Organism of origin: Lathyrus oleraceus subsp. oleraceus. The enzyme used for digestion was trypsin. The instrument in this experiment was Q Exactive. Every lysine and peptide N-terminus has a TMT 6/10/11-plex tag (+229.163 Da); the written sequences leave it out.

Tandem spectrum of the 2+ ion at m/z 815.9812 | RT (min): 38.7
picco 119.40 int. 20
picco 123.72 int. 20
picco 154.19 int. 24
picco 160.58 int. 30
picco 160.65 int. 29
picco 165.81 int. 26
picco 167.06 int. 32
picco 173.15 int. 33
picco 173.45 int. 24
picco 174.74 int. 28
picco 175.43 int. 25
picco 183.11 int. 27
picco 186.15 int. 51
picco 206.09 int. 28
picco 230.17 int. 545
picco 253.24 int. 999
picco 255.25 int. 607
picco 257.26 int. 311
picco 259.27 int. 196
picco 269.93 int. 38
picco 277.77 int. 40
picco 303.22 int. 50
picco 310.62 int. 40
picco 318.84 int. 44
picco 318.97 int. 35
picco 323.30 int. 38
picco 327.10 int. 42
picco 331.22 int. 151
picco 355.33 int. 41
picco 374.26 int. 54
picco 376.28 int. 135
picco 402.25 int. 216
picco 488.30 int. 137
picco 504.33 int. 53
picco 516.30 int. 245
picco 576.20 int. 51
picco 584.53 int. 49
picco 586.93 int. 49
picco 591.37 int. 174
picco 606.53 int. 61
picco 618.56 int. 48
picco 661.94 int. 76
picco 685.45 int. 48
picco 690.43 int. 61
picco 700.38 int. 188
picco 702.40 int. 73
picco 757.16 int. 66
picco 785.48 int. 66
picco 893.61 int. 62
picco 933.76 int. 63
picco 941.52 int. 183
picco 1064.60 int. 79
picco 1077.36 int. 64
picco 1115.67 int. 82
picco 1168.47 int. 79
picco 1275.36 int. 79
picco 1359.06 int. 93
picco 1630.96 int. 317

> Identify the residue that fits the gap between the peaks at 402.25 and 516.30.
The gap equals 114.05 and corresponds to asparagine (N), which has a residue mass of 114.04.

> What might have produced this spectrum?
{"TANPSIQVSQK": 0.99}

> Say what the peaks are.
y1 = 376.28, y2 = 504.33, y3 = 591.37, y4 = 690.43, y8 = 1115.67, b1 = 331.22, b2 = 402.25, b3 = 516.30, b5 = 700.38, b7 = 941.52, a1 = 303.22, a2 = 374.26, a3 = 488.30, precursor = 1630.96, tag ion = 230.17

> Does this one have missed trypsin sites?
No site was missed.

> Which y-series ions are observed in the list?
y1, y2, y3, y4 and y8.

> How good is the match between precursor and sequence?
By calculation the m/z is 815.9801, which means an error of +1.4 ppm.

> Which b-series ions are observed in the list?
b1, b2, b3, b5 and b7.